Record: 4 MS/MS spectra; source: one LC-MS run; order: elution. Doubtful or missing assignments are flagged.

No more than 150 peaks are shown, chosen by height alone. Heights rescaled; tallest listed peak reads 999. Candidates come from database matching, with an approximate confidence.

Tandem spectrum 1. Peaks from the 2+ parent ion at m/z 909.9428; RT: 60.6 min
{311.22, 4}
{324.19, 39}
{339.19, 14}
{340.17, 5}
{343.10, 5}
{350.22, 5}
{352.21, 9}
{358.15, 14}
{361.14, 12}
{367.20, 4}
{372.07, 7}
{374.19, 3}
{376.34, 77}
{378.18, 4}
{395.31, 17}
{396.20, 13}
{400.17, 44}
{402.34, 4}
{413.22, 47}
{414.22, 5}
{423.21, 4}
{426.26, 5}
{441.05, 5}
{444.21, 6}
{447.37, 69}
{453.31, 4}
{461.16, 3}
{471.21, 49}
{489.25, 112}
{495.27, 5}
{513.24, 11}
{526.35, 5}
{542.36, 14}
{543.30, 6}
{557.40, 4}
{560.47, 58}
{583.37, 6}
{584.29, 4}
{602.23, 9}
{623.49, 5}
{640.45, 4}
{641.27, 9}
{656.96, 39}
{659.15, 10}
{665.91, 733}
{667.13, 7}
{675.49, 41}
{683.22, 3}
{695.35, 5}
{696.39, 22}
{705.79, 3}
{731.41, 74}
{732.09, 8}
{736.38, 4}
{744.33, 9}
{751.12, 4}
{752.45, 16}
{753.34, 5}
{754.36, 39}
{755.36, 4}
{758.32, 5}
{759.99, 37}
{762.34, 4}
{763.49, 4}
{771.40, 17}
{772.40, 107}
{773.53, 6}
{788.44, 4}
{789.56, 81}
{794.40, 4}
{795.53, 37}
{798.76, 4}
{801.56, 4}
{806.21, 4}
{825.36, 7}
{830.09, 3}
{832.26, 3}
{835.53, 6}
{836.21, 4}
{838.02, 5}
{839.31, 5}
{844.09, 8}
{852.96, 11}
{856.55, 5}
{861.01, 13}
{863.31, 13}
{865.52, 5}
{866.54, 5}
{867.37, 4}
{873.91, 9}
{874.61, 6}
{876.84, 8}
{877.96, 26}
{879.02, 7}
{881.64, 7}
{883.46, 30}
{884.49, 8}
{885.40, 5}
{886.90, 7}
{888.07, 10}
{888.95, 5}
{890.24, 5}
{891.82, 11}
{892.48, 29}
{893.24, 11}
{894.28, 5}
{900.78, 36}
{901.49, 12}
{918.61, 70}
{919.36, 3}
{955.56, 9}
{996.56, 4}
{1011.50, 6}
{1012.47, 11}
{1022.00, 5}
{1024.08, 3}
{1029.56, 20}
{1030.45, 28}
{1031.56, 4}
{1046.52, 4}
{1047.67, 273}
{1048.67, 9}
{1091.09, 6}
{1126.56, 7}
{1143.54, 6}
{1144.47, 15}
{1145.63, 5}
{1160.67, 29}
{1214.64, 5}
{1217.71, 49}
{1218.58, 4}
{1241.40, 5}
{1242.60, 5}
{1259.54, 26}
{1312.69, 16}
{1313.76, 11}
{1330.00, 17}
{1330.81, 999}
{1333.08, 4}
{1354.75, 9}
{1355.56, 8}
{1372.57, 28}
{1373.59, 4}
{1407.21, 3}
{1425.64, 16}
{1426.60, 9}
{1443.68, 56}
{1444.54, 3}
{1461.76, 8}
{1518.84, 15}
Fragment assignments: 376.34 y1 +K[+229.1629], 447.37 y2 +A, 560.47 y3 +L, 675.49 y4 +D, 789.56 y5 +N, 918.61 y6 +E, 1047.67 y7 +E, 1160.67 y8 +I, 1217.71 y9 +G, 1330.81 y10 +P[+15.9949], 665.91 y10²⁺, 731.41 y11²⁺ +M, 759.99 y12²⁺ +G, 795.53 y13²⁺ +A, 489.25 b6, 772.40 b9 +P[+15.9949]GI, 1030.45 b11 +EE, 1259.54 b13 +ND, 1372.57 b14 +L, 1443.68 b15 +A, 656.96 y10-H2O²⁺, 471.21 b6-H2O, 754.36 b9-H2O, 883.46 b10-H2O, 755.36 b9-H2O isotope, 773.53 b9 isotope, 884.49 b10-H2O isotope, 1031.56 b11 isotope, 1048.67 y7 isotope, 1218.58 y9 isotope, 1373.59 b14 isotope, 1444.54 b15 isotope
Call: GGDAGMP[+15.9949]GIEENDLAK[+229.1629] [99%]
Calculated mass: 1817.8668 Da | Intensity explained: 75% | Protein match: Protein GOLM2 (GOLM2, Q6P4E1) | Position in protein: 246-261

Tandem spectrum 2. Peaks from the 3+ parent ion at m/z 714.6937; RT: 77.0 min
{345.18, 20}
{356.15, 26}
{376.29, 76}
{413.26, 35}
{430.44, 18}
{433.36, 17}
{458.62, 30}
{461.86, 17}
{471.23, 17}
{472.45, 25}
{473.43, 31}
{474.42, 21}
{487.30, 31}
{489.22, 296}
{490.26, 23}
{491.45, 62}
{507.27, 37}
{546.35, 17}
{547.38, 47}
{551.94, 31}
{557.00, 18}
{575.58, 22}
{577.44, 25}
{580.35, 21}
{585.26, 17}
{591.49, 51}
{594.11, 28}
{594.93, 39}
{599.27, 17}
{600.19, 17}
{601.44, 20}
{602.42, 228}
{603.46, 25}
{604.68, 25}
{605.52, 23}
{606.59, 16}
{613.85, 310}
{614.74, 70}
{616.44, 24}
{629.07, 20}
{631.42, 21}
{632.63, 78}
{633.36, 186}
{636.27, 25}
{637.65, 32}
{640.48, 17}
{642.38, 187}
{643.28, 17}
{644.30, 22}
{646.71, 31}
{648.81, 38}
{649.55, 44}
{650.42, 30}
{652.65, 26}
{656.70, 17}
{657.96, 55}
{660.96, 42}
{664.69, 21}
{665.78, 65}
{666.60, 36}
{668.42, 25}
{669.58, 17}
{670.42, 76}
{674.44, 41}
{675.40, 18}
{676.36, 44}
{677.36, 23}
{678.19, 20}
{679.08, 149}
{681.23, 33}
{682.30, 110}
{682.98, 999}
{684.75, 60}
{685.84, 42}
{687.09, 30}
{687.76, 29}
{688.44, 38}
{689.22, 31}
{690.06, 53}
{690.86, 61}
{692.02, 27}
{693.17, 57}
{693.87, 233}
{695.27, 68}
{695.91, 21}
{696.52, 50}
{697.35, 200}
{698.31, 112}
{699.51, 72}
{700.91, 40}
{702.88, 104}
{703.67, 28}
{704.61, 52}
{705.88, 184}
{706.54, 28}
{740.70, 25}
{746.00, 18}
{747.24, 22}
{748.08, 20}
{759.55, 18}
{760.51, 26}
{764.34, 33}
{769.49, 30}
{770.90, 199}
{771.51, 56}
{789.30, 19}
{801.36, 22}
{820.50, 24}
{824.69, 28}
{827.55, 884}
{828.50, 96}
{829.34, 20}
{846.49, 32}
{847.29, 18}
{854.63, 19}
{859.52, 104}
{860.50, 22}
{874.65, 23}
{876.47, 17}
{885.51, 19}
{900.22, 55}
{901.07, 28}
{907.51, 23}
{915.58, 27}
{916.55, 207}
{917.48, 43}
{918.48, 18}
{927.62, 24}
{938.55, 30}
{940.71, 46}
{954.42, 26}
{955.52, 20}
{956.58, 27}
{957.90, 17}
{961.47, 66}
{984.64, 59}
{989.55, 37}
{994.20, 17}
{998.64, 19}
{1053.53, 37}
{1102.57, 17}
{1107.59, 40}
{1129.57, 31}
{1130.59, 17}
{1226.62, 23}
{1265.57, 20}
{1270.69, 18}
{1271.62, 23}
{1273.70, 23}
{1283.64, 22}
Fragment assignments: 489.22 y4, 846.49 y5 +K[+229.1629], 961.47 y6 +D, 1129.57 y8 +PA, 1226.62 y9 +P, 613.85 y9²⁺, 1283.64 y10 +G, 642.38 y10²⁺, 770.90 y12²⁺ +PC[+57.0215], 602.42 b3 +[+229.1629]-MLQ, 859.52 b5 +PC[+57.0215], 916.55 b6 +G, 827.55 b11²⁺, 633.36 y10-H2O²⁺, 490.26 y4 isotope, 603.46 b3 isotope, 847.29 y5 isotope, 860.50 b5 isotope, 917.48 b6 isotope, 1130.59 y8 isotope
Call: [+229.1629]-MLQPC[+57.0215]GPPADK[+229.1629]PEEN[+0.9840] [95%]
Calculated mass: 2141.0539 Da | Intensity explained: 33% | Protein match: Splicing factor 3B subunit 5 (SF3B5, Q9BWJ5) | Position in protein: 72-86

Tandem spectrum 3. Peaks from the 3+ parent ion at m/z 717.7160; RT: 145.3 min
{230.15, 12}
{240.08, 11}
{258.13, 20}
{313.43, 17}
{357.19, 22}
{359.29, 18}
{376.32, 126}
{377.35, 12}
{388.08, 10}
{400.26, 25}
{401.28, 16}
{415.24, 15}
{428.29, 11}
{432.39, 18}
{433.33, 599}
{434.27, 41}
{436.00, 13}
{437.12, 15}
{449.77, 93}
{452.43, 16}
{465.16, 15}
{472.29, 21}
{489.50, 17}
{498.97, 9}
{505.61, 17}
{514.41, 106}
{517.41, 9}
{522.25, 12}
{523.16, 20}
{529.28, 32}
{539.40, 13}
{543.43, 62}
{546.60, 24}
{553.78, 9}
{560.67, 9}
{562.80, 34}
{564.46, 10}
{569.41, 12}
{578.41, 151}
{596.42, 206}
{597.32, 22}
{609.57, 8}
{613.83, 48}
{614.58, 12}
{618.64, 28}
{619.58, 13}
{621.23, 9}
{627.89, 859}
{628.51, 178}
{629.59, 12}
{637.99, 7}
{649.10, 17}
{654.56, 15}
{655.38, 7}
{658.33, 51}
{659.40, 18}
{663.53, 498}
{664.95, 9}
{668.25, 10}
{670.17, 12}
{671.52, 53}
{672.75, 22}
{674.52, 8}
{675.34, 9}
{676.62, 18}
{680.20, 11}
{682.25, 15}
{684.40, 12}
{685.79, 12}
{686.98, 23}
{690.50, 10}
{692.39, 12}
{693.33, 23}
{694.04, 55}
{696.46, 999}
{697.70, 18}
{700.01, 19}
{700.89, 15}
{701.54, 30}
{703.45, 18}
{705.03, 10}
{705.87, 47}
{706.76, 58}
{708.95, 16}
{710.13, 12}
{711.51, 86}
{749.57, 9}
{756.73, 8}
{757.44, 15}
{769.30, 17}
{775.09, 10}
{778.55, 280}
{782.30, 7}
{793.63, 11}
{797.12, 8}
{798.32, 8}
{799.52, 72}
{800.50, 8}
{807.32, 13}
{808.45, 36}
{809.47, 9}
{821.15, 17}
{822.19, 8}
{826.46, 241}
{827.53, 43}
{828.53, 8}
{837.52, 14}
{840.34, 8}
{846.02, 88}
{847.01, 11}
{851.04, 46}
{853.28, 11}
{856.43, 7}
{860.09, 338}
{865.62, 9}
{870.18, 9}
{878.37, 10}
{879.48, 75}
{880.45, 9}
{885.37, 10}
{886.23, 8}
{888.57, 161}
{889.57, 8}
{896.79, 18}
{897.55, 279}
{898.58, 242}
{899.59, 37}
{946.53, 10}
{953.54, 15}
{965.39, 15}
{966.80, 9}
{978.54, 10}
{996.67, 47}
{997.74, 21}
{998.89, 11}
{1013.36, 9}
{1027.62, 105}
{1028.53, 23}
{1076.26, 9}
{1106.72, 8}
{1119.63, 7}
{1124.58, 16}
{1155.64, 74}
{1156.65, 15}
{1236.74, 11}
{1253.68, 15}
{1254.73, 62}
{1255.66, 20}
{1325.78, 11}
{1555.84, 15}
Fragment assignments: 376.32 y1 +K[+229.1629], 433.33 y2 +G, 596.42 y3 +Y, 711.51 y4 +D, 826.46 y5 +D, 897.55 y6 +A, 996.67 y7 +V, 562.80 y8²⁺ +Q, 472.29 b2 +[+229.1629]-EL, 543.43 b3 +A, 671.52 b4 +Q, 799.52 b5 +Q, 1027.62 b7 +VQ[+0.9840], 514.41 b7²⁺, 1155.64 b8 +Q, 1254.73 b9 +V, 663.53 b10²⁺ +A, 778.55 b12²⁺ +DD, 860.09 b13²⁺ +Y, 808.45 y5-H2O, 851.04 b13-H2O²⁺, 578.41 b8²⁺ or y3-H2O, 377.35 y1 isotope, 434.27 y2 isotope, 597.32 y3 isotope, 800.50 b5 isotope, 809.47 y5-H2O isotope, 827.53 y5 isotope, 997.74 y7 isotope, 1028.53 b7 isotope, 1156.65 b8 isotope, 1255.66 b9 isotope
Call: [+229.1629]-ELAQQVQ[+0.9840]QVADDYGK[+229.1629] [99%]
Calculated mass: 2150.1261 Da | Intensity explained: 46% | Protein match: Probable ATP-dependent RNA helicase DDX17 (DDX17, Q92841) | Position in protein: 255-269

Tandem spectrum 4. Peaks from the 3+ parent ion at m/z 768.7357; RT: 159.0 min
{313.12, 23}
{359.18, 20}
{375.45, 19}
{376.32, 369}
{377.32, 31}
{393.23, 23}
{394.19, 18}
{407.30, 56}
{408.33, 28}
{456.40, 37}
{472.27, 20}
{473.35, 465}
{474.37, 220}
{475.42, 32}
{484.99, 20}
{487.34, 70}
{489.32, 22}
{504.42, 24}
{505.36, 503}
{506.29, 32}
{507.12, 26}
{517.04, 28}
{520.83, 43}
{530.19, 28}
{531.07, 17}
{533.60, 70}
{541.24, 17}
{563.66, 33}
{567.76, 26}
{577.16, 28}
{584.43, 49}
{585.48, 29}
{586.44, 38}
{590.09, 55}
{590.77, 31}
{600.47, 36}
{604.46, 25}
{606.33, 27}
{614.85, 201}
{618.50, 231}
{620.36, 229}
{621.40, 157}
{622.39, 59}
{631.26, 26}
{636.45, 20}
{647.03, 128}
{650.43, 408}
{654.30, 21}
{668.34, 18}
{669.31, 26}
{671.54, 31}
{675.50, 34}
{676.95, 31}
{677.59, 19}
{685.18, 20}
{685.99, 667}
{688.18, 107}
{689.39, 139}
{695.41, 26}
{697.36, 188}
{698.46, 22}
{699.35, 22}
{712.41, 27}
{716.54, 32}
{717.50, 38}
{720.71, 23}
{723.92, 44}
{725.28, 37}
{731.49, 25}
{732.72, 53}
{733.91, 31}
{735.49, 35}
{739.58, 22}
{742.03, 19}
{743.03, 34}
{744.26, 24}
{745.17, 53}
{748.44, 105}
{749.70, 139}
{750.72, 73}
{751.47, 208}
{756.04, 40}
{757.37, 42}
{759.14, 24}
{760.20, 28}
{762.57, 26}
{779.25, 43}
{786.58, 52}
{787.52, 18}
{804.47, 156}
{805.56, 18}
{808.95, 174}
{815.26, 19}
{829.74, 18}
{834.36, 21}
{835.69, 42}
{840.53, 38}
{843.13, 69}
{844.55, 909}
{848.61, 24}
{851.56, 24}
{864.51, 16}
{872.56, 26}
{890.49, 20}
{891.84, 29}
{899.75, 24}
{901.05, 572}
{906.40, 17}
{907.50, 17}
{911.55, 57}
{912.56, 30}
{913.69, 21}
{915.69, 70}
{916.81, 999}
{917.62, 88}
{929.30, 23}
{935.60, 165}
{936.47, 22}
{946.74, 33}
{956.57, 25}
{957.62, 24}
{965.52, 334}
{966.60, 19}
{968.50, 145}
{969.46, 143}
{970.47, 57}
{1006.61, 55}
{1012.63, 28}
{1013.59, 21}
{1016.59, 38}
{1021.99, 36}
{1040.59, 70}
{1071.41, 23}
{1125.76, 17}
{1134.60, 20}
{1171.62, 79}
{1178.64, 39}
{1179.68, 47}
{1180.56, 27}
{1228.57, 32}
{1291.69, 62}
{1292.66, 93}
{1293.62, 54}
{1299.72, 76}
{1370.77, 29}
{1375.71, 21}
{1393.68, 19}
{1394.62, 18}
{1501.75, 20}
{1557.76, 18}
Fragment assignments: 376.32 y1 +K[+229.1629], 473.35 y2 +P, 620.36 y3 +F, 748.44 y4 +Q, 911.55 y5 +Y, 1012.63 y6 +T, 1125.76 y7 +I, 968.50 b6, 1178.64 b8 +PI, 1291.69 b9 +I, 688.18 b10-H2O²⁺, 377.32 y1 isotope, 912.56 y5 isotope, 1013.59 y6 isotope
Call: [+229.1629]-SEDDYEPIITYQFPK[+229.1629] picked at isotope +1 [75%] or something unlisted [25%]

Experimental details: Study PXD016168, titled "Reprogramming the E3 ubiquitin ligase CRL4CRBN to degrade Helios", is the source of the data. Sample origin: Homo sapiens. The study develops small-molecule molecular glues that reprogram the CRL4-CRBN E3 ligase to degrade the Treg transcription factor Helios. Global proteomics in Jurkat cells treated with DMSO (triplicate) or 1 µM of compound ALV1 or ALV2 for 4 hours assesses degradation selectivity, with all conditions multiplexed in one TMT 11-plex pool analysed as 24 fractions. Conditions of this sample: run type: fraction series; strain: Jurkat; material: cells; health: T-cell acute lymphoblastic leukemia cell line; time: 4 hours; tmt channels: vehicle (DMSO) x3, ALV1 1 µM, ALV2 1 µM; fraction: 23. Protein digestion was performed with trypsin. Fragmentation was carried out by CID, with Orbitrap Fusion Lumos as the instrument. Expect fragment mass errors of up to 0.5 m/z.